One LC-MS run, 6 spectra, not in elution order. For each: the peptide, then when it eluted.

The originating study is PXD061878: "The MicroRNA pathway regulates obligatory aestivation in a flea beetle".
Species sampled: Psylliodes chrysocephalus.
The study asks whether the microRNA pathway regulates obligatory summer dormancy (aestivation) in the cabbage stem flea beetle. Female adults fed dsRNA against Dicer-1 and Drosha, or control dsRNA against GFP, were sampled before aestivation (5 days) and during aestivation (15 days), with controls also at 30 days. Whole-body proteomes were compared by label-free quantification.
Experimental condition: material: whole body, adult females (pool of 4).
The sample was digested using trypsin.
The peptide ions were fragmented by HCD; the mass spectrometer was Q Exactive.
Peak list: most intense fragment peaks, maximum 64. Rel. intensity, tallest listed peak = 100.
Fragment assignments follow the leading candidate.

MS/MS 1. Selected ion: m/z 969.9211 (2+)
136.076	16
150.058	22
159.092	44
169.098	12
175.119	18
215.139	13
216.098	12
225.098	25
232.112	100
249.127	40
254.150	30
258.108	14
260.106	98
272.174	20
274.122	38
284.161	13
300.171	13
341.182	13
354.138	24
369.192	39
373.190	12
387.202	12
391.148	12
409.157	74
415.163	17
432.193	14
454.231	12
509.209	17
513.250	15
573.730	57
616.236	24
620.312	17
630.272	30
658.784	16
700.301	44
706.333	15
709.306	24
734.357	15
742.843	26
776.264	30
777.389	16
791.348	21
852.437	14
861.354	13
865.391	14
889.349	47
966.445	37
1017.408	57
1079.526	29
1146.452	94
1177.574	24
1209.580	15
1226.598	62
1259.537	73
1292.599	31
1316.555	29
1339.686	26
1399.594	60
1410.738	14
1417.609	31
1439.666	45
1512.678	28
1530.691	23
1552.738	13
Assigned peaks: y1 (150.058) | int(TI) (215.139) | b2 (225.098) | int(C(+57.02)V-CO) (232.112) | y2 (249.127) | int(QE) (258.108) | int(C(+57.02)V) (260.106) | int(C(+57.02)L) (274.122) | b3 (354.138) | int(IC(+57.02)V) (373.190) | y3-H2O (391.148) | y3 (409.157) | int(GTIC(+57.02)) (432.193) | b8²⁺ (509.209) | b9²⁺ (573.730) | b5 (616.236) | b10²⁺ (630.272) | b11²⁺ (658.784) | b12-H2O²⁺ (700.301) | b12²⁺ (709.306) | b6 (776.264) | a7 (861.354) | b7 (889.349) | b8 (1017.408) | b9 (1146.452) | b10 (1259.537) | b11 (1316.555) | b12-H2O (1399.594) | b12 (1417.609) | b13-H2O (1512.678) | b13 (1530.691)
Assignment: SHEFDC(+57.02)LQELGTIC(+57.02)VM
Reliability: 0.99
Runners-up: nothing close
Retention time: 74.8 min

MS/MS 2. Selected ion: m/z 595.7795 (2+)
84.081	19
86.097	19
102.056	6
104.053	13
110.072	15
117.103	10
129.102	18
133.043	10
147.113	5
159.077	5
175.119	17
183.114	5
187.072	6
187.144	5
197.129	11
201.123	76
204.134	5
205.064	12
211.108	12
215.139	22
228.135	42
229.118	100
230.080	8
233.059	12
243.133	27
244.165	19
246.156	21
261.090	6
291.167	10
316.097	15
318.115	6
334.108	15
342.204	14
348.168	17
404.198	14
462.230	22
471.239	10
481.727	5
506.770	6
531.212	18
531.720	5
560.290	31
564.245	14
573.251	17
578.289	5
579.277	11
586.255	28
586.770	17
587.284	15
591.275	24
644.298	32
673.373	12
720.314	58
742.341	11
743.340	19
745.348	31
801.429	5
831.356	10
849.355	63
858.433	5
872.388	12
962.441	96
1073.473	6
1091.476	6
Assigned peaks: imm(L/I) (86.097) | imm(E) (102.056) | y1 (175.119) | a2 (201.123) | b2-H2O (211.108) | int(Q(+0.98)L-CO) (215.139) | b2 (229.118) | int(Q(+0.98)L) (243.133) | y2 (246.156) | b3 (342.204) | y4 (462.230) | b4 (471.239) | y8²⁺ (481.727) | precursor-H2O²⁺ (586.770) | y5 (591.275) | y6 (720.314) | y7-H2O (831.356) | y7 (849.355) | y8 (962.441) | y9-H2O (1073.473) | y9 (1091.476)
Assignment: VQ(+0.98)LEEESEAR
Reliability: 0.99
Runners-up: nothing close
Retention time: 18.6 min

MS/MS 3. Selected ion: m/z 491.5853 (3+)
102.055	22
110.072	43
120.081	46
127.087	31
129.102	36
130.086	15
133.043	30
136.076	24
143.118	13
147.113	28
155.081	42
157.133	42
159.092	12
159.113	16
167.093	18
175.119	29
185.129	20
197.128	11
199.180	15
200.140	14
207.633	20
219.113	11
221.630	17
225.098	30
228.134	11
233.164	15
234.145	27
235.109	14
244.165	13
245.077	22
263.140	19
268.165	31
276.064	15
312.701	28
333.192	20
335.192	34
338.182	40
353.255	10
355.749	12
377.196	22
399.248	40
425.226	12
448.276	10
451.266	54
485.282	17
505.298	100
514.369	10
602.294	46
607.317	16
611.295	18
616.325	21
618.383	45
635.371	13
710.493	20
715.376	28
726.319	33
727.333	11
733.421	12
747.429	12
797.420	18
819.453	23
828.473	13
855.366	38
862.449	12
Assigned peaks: imm(E) (102.055) | imm(H) (110.072) | y1-H2O (129.102) | y1-NH3 (130.086) | imm(C(cam)) (133.043) | y1 (147.113) | b2 (225.098) | y2 (234.145) | y3 (335.192) | b3 (338.182) | y4 (448.276) | b4 (451.266) | y5 (505.298) | b5 (611.295) | y6 (618.383) | b6 (726.319) | y7 (747.429) | b7 (855.366) | y8 (862.449)
Assignment: HSLLC(+57.02)DELGLTSK
Reliability: 0.99
Runners-up: nothing close
Retention time: 40.0 min

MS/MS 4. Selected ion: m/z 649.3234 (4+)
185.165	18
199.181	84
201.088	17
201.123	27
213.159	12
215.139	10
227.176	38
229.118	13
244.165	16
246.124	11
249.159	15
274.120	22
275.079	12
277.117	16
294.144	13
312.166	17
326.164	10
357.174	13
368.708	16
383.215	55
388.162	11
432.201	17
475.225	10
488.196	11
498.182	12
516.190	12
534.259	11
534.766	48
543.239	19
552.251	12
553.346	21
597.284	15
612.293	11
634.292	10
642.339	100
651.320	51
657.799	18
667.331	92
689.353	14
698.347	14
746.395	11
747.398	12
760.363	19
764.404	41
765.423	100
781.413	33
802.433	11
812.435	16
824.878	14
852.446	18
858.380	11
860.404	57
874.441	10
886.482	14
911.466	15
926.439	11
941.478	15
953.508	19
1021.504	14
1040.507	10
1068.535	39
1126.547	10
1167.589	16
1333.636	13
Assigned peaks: b6²⁺ (326.164) | y7²⁺ (383.215) | int(NC(+57.02)L) (388.162) | y10²⁺ (534.766) | b5 (552.251) | y5 (553.346) | b6-NH3 (634.292) | b6 (651.320) | b11²⁺ (657.799) | b7-H2O (746.395) | b7 (764.404) | y7 (765.423) | y8 (852.446) | b8 (911.466) | y9 (953.508) | b9 (1040.507) | y10 (1068.535) | y11 (1167.589)
Assignment: NSVHNVLFENC(+57.02)LVDTSPN(+0.98)GIHVK
Reliability: 0.95
Runners-up: nothing close
Retention time: 48.5 min

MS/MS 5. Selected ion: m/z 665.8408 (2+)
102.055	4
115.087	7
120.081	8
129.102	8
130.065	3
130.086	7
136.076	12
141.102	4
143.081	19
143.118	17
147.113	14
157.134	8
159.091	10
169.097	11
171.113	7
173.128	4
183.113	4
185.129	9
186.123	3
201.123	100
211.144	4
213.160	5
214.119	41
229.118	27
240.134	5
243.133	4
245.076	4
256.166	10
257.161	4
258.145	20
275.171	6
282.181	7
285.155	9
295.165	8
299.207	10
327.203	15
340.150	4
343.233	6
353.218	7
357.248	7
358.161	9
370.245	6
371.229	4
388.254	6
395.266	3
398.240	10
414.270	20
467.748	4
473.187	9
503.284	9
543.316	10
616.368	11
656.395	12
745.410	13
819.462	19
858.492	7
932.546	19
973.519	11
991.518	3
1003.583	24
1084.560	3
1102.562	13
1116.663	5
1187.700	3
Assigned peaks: imm(E) (102.055) | y1-H2O (129.102) | y1-NH3 (130.086) | y1 (147.113) | a2 (201.123) | b2 (229.118) | y2-H2O (257.161) | y2-NH3 (258.145) | y2 (275.171) | b3-H2O (340.150) | b3 (358.161) | y3-H2O (370.245) | y3-NH3 (371.229) | y3 (388.254) | b4 (473.187) | y4 (503.284) | y5 (616.368) | y6 (745.410) | y7 (858.492) | y8 (973.519) | y9-H2O (1084.560) | y9 (1102.562)
Assignment: DIEDLELN(+0.98)LQK
Reliability: 0.99
Runners-up: nothing close
Retention time: 62.3 min

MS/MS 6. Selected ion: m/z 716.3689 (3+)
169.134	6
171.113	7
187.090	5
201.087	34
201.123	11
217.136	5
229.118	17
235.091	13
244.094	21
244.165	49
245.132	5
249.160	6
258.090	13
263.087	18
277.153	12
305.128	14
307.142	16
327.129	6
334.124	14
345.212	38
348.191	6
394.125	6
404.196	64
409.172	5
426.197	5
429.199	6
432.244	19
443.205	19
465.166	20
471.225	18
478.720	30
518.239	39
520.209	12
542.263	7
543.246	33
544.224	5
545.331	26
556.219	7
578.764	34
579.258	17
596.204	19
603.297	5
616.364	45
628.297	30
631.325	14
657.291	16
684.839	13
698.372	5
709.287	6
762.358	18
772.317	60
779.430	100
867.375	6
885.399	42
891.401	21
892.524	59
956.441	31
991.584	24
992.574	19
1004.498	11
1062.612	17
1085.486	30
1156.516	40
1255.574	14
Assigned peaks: int(AV) (171.113) | int(EA) (201.087) | int(LS) (201.123) | int(ML-CO) (217.136) | int(DI) (229.118) | y2 (244.165) | int(ML) (245.132) | int(LY-CO) (249.160) | int(LY) (277.153) | y3 (345.212) | int(LYA) (348.191) | int(LEAD) (429.199) | y4 (432.244) | b4 (471.225) | b5 (542.263) | y5 (545.331) | y6 (616.364) | b6 (657.291) | b7 (772.317) | y7 (779.430) | b8 (885.399) | y8 (892.524) | b9 (956.441) | y9 (991.584) | y10 (1062.612) | b10 (1085.486) | b11 (1156.516) | b12 (1255.574)
Assignment: PMLEADDIAEAVLYALSTPK
Reliability: 0.99
Runners-up: nothing close
Retention time: 93.4 min